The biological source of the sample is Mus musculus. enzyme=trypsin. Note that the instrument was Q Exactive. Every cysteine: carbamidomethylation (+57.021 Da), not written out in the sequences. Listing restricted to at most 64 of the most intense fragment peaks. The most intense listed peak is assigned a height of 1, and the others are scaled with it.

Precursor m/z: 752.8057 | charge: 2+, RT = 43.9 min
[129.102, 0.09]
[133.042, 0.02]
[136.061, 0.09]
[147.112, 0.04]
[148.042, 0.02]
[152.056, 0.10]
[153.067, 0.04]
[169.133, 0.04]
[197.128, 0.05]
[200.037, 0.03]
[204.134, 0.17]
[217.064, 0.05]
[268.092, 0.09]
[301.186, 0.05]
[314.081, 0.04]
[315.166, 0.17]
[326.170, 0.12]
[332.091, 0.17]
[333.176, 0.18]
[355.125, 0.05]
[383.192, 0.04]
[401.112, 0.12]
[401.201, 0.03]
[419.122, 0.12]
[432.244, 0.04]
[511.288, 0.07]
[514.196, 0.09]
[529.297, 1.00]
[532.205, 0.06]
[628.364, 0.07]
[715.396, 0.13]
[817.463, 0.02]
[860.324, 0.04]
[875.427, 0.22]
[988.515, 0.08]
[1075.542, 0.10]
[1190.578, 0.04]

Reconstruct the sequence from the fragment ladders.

In neutral form, the 2+ precursor at m/z 752.8057 has a mass of 1503.597 Da.

y series, C-terminal residue first, counted from water plus a proton (19.018):
y1 147.112: +128.094 = K
y2 204.134: +57.022 = G
y3 333.176: +129.042 = E
y4 432.244: +99.068 = V
y5 529.297: +97.053 = P
y6 628.364: +99.067 = V
y7 715.396: +87.032 = S
y8 875.427: +160.031 = C(+57.02)
y9 988.515: +113.088 = L/I
y10 1075.542: +87.027 = S
y11 1190.578: +115.036 = D
Gap between the last y ion and the whole peptide (MH+): 314.03 = residues left unassigned

So far the sequence reads [gap 314.03]DSLCSVPVEGK, with masses in place of the unread parts. L stands for leucine or isoleucine, which have the same mass.

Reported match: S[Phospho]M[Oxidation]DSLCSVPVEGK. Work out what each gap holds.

Gap 314.03 -> S[Phospho]M[Oxidation] (314.034)
Peptide mass: 1503.599 Da (calculated).

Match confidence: 99%
Fragment ions:
y1-H2O: 129.102
imm. C(cam): 133.042
y1: 147.112
internal VP-CO: 169.133
internal VP: 197.128
y2: 204.134
b2-H3PO4: 217.064
y3-H2O: 315.166
internal PVE: 326.170
b3-H3PO4: 332.091
y3: 333.176
internal PVEG: 383.192
b4-H3PO4: 419.122
y4: 432.244
y5-H2O: 511.288
y5: 529.297
b5-H3PO4: 532.205
y6: 628.364
y7: 715.396
y8: 875.427
y9: 988.515
y10: 1075.542
y11: 1190.578